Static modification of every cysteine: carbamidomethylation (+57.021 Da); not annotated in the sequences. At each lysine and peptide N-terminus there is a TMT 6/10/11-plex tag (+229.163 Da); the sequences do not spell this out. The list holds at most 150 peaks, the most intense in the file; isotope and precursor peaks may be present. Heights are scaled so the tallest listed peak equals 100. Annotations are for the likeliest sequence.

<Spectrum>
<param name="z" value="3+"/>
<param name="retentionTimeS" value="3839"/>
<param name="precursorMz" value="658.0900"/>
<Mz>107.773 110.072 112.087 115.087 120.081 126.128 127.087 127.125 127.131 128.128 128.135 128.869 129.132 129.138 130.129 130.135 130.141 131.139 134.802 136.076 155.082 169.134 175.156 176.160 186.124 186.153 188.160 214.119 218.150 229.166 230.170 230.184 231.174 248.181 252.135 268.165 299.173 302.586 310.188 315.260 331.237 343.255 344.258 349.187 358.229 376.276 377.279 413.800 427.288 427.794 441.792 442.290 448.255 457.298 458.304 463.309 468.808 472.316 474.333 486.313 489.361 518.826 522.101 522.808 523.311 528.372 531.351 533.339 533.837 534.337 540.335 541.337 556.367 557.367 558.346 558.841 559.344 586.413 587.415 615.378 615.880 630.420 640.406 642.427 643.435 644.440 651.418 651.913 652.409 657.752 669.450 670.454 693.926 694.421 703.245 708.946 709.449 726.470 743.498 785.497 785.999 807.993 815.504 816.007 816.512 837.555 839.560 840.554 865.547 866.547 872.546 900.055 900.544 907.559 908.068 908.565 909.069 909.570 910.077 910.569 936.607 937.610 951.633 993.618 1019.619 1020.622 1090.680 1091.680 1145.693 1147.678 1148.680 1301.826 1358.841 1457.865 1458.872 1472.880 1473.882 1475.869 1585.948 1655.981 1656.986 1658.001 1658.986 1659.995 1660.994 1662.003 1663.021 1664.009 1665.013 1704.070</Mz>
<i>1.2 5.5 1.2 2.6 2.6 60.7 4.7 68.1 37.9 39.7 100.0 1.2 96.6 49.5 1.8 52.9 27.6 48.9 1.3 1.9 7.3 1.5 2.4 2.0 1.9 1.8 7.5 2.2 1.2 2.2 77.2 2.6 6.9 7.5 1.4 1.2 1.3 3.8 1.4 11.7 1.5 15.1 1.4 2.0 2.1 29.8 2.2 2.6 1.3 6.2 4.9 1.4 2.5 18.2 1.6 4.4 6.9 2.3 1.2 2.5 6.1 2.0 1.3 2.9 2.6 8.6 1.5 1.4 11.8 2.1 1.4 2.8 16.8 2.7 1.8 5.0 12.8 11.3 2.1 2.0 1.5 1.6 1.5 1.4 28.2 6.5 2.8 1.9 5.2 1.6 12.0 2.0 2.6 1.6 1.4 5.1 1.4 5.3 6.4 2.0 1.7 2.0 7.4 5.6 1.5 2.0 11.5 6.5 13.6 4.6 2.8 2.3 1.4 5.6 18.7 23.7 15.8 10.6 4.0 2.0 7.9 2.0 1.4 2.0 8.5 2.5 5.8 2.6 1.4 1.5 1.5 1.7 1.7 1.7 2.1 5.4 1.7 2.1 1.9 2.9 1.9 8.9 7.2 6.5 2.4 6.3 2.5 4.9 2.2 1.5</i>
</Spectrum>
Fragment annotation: 376.276 (y1 +K); 489.361 (y2 +I); 586.413 (y3 +P); 643.435 (y4 +G); 839.560 (y6 +PV); 936.607 (y7 +P); 468.808 (y7 2+); 1090.680 (y9 +PG); 652.409 (y11 2+ +GR); 708.946 (y12 2+ +L); 815.504 (y14 2+ +NV); 343.255 (b1 +L); 457.298 (b2 +N); 556.367 (b3 +V); 669.450 (b4 +L); 726.470 (b5 +G); 441.792 (b6 2+ +R); 518.826 (b8 2+ +PG); 693.926 (b12 2+); 615.378 (y10-NH3 2+); 865.547 (b6-NH3); 1019.619 (b8-NH3); 558.346 (b9-H2O 2+); 558.841 (b9-NH3 2+); 315.260 (a1); 528.372 (a3); 127.087 (int PG-CO); 155.082 (int PG); 186.124 (int NV-CO); 214.119 (int NV); 252.135 (int PGP); 268.165 (int GPI); 349.187 (int PGPP); 448.255 (int PGPPV); 112.087 (imm R-NH3); 230.170 (whole tag); 126.128 (reporter ion); 127.125 (reporter ion); 127.131 (reporter ion); 128.128 (reporter ion); 128.135 (reporter ion); 129.132 (reporter ion); 129.138 (reporter ion); 130.129 (reporter ion); 130.135 (reporter ion); 130.141 (reporter ion); 131.139 (reporter ion); 231.174 (whole tag M+1); 344.258 (b1 M+1); 377.279 (y1 M+1); 442.290 (b6 2+ M+1); 458.304 (b2 M+1); 557.367 (b3 M+1); 587.415 (y3 M+1); 615.880 (y10-NH3 2+ M+1); 644.440 (y4 M+1); 670.454 (b4 M+1); 694.421 (b12 2+ M+1); 709.449 (y12 2+ M+1); 816.007 (y14 2+ M+1); 816.512 (y14 2+ M+2); 866.547 (b6-NH3 M+1); 937.610 (y7 M+1); 1020.622 (b8-NH3 M+1); 1091.680 (y9 M+1)
Leading candidate: LNVLGRPGPPVGPIK, probability 99%
Modified residues: only the fixed ones; Molecular formula: C86[13C]8H160N22[15N]2O21; Theoretical neutral mass: 1971.2399 Da; Precursor error: +4.2 ppm; Explained intensity: 76%; Bonds covered: 12 of 14; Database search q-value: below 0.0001; Stretches of unproven order: P7-G8, P10-V11

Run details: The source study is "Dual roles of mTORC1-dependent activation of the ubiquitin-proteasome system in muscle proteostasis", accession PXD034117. The biological source of the sample is Mus musculus. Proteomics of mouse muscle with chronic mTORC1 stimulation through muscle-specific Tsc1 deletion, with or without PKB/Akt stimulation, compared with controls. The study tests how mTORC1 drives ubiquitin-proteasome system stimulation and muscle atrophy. Recorded for this sample: material: skeletal muscle. Peptides were generated by digestion with trypsin. The instrument used was Q Exactive HF.